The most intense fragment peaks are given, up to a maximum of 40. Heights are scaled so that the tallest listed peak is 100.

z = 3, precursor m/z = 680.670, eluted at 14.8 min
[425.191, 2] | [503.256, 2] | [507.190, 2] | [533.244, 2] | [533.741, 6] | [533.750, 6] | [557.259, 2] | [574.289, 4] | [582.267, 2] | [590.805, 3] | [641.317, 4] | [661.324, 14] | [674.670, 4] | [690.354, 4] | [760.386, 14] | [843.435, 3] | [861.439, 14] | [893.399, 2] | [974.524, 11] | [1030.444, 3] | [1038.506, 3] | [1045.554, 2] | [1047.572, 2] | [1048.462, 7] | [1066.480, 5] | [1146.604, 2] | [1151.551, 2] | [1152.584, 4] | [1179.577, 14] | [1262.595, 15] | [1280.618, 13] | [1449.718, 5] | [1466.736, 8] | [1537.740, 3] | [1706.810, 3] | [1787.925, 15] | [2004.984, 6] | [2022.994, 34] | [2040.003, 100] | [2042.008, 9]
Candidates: {"DHSNKPQSTAITVSAGQGNK": "firm, 99%"}
Chemical formula: C83H138N28O32 | Matched intensity: 76% | Backbone bonds with an ion: 10 of 19 | Source protein: Fibroin 2A (A0A8K1SRZ6)
Assignments:
503.26,y5
574.29,y6
661.32,y7
760.39,y8
861.44,y9
974.52,y10
1045.55,y11
1146.60,y12
1787.93,y18
582.27,b5
1066.48,b10
533.75,b10++
1179.58,b11
1280.62,b12
690.35,b13++
1466.74,b14
1537.74,b15
557.26,y6-NH3
843.44,y9-H2O
1048.46,b10-H2O
1262.60,b12-H2O
1449.72,b14-NH3
674.67,precursor-H2O+++
2040.00,precursor

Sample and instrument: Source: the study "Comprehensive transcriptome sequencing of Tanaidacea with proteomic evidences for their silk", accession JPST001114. The sample was sourced from Zeuxo ezoensis. The sample was digested using trypsin. Measured on timsTOF Pro.